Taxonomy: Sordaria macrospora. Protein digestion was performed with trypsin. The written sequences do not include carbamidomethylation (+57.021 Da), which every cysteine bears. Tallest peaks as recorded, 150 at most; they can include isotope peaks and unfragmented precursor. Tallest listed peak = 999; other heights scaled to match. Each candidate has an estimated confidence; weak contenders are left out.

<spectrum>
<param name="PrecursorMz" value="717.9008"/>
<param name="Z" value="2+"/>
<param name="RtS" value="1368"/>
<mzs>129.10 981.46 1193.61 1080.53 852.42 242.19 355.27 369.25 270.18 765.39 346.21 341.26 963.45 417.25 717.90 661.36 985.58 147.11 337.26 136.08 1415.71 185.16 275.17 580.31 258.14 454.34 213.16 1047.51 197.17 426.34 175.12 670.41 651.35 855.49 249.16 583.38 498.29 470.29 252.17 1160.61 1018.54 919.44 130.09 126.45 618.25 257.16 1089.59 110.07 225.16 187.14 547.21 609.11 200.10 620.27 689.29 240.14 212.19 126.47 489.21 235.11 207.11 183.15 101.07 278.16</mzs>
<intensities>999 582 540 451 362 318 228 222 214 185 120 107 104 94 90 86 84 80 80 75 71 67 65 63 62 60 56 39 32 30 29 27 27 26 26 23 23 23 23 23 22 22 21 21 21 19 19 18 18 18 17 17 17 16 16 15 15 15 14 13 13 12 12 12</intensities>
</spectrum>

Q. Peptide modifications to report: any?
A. Negative.

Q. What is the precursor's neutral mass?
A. From (m/z − 1.00728) × 2 we get 1433.787 Da.

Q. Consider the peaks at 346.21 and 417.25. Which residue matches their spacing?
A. Observed 71.04, residue mass 71.04, matched to alanine (A).

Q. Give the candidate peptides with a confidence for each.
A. IKLVESGGAYAAQK (secure)

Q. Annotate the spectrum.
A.
101.07,Q immonium
129.10,y1-H2O
130.09,y1-NH3
136.08,Y immonium
147.11,y1
185.16,int LV-CO
200.10,int AQ
207.11,int AY-CO
213.16,int LV
225.16,b2-NH3
235.11,int AY
242.19,b2
257.16,y2-H2O
258.14,y2-NH3
275.17,y2
337.26,b3-H2O
341.26,int KLV
346.21,y3
355.27,b3
417.25,y4
426.34,a4
454.34,b4
470.29,int KLVE
580.31,y5
583.38,b5
661.36,y13(2+)
670.41,b6
717.90,prec(2+)
765.39,y8
852.42,y9
855.49,b9
963.45,y10-H2O
981.46,y10
1080.53,y11
1089.59,b11
1193.61,y12

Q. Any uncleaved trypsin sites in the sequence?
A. It contains 1, located after K2.

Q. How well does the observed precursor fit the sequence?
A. Compared with the calculated m/z (717.9012), the error amounts to -0.5 ppm.